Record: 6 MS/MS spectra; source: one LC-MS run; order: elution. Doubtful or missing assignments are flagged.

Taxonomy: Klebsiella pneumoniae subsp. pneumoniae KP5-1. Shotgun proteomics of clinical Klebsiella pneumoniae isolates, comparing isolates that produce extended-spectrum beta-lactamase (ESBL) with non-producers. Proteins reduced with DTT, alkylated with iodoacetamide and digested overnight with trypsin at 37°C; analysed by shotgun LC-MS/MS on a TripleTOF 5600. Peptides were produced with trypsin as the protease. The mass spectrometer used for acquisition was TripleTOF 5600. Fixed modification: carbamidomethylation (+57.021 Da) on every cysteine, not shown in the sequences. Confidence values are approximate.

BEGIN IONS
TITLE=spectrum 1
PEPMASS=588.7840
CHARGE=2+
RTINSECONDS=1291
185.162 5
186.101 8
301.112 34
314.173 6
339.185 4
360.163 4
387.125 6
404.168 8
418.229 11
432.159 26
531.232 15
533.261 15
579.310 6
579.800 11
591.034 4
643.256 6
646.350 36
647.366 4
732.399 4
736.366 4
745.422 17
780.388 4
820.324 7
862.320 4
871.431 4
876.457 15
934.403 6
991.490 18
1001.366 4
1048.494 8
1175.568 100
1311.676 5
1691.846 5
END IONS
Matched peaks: 1048.494: y9 | 579.800: precursor-18^2
What it could be:
- KWTDDAGVER, 0.60

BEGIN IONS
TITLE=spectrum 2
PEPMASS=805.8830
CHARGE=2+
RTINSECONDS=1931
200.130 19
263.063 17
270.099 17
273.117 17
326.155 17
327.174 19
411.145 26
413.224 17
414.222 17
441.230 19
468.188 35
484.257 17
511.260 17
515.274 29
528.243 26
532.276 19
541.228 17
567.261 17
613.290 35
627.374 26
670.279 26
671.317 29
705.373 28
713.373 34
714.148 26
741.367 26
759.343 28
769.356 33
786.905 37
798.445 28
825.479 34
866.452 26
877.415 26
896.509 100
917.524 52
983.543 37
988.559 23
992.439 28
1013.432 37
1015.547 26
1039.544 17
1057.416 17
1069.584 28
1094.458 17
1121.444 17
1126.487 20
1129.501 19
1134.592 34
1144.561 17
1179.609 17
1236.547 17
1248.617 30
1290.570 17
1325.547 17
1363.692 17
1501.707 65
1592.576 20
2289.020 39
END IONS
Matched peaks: none made
What it could be: no confident match

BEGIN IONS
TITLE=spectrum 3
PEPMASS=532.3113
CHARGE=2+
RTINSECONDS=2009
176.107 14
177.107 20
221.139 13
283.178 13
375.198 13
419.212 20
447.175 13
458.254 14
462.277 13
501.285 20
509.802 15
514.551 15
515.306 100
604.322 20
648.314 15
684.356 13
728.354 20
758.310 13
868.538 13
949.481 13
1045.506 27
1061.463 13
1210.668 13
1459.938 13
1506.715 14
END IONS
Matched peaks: none made
What it could be: unknown

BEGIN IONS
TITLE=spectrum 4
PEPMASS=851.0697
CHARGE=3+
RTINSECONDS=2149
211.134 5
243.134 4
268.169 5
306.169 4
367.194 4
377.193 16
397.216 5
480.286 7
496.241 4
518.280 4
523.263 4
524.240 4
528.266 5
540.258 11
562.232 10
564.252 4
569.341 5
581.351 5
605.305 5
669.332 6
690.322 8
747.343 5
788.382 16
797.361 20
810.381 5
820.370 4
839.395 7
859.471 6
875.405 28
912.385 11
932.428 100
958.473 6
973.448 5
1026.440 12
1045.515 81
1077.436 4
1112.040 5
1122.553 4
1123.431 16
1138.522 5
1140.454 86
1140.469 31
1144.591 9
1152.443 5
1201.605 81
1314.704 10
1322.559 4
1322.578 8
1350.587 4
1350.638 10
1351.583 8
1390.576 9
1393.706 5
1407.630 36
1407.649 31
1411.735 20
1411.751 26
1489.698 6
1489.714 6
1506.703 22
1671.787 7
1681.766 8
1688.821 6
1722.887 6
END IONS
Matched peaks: none made
What it could be: no confident match

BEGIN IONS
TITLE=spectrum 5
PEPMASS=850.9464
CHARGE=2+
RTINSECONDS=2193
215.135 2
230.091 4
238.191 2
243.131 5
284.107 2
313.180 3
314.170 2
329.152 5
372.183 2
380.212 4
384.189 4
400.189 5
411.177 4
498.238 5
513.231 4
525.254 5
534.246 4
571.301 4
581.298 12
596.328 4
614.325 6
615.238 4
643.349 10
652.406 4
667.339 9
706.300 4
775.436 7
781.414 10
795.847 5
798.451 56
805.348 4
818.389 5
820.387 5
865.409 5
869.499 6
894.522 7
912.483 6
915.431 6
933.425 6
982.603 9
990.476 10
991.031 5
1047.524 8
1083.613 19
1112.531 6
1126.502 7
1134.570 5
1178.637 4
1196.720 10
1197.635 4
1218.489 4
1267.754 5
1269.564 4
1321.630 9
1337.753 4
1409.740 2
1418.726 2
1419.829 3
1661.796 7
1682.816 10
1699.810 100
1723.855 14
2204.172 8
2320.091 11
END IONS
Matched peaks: none made
What it could be: no confident match

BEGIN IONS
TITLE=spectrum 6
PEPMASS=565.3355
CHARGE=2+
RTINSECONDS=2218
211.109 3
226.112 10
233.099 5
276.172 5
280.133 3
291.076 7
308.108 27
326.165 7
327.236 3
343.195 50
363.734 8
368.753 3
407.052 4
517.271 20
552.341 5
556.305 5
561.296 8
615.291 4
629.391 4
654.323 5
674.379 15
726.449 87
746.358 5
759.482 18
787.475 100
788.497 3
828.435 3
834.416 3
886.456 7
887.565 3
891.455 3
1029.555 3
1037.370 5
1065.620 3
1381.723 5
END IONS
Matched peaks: 343.195: y3 | 561.296: b5 | 674.379: b6 | 787.475: b7 | 326.165: y3-17 | 552.341: y5-17 | 759.482: a7
What it could be:
- RSFIGLLPQV, 0.70